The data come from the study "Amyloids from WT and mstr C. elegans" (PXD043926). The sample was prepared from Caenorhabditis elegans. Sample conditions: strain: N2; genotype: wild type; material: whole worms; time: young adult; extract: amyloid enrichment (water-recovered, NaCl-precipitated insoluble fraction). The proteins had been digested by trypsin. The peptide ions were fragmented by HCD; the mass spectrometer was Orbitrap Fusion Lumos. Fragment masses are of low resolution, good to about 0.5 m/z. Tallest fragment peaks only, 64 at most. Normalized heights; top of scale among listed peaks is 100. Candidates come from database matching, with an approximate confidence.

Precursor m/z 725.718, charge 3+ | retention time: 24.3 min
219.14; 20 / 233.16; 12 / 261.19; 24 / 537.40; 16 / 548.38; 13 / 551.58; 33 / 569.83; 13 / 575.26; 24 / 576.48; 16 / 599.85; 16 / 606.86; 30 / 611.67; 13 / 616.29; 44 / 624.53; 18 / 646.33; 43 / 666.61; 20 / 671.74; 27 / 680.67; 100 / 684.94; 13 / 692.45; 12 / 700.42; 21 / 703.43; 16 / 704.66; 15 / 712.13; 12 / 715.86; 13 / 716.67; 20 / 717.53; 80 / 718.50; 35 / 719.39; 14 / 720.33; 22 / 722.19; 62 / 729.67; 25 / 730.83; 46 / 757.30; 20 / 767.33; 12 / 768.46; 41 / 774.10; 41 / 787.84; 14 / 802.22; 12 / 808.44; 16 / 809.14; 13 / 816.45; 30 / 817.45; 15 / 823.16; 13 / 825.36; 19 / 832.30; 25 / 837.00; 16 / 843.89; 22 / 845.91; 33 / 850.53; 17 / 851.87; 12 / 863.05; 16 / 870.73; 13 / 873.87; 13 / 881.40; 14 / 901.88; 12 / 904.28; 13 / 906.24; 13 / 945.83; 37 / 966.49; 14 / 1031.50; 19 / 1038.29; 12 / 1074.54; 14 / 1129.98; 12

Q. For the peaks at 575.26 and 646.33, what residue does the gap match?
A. Delta = 71.07; match: alanine (A) (residue mass 71.04).

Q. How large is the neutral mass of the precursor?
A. Multiplying (m/z − 1.00728) by 3 gives a neutral mass of 2174.132 Da.

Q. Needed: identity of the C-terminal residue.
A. K, lysine.

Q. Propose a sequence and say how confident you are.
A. IFKRQVEEAEEVAASNLNK [0.99]

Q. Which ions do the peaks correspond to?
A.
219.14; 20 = ? / 233.16; 12 = a(2) / 261.19; 24 = y(2) or b(2) / 537.40; 16 = ? / 548.38; 13 = ? / 551.58; 33 = b(9)(2+) / 569.83; 13 = ? / 575.26; 24 = y(5) / 576.48; 16 = ? / 599.85; 16 = ? / 606.86; 30 = ? / 611.67; 13 = ? / 616.29; 44 = b(10)(2+) / 624.53; 18 = ? / 646.33; 43 = y(6) / 666.61; 20 = ? / 671.74; 27 = ? / 680.67; 100 = b(11)(2+) / 684.94; 13 = ? / 692.45; 12 = ? / 700.42; 21 = y(7)-17 / 703.43; 16 = ? / 704.66; 15 = ? / 712.13; 12 = ? / 715.86; 13 = ? / 716.67; 20 = ? / 717.53; 80 = y(7) / 718.50; 35 = y(7) M+1 / 719.39; 14 = ? / 720.33; 22 = ? / 722.19; 62 = ? / 729.67; 25 = ? / 730.83; 46 = ? / 757.30; 20 = ? / 767.33; 12 = ? / 768.46; 41 = ? / 774.10; 41 = ? / 787.84; 14 = ? / 802.22; 12 = ? / 808.44; 16 = ? / 809.14; 13 = ? / 816.45; 30 = y(8) / 817.45; 15 = y(8) M+1 / 823.16; 13 = ? / 825.36; 19 = ? / 832.30; 25 = ? / 837.00; 16 = ? / 843.89; 22 = ? / 845.91; 33 = ? / 850.53; 17 = ? / 851.87; 12 = ? / 863.05; 16 = ? / 870.73; 13 = ? / 873.87; 13 = ? / 881.40; 14 = ? / 901.88; 12 = ? / 904.28; 13 = ? / 906.24; 13 = ? / 945.83; 37 = y(9) / 966.49; 14 = ? / 1031.50; 19 = y(18)(2+) / 1038.29; 12 = ? / 1074.54; 14 = y(10) / 1129.98; 12 = ?

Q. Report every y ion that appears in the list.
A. y5, y6, y7, y8, y9, y10 and y18.

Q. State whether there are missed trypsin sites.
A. Yes; the enzyme missed 2, after K3 and R4.

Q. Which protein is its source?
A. Myosin-3 (myo-3, P12844), residues 1890 to 1908.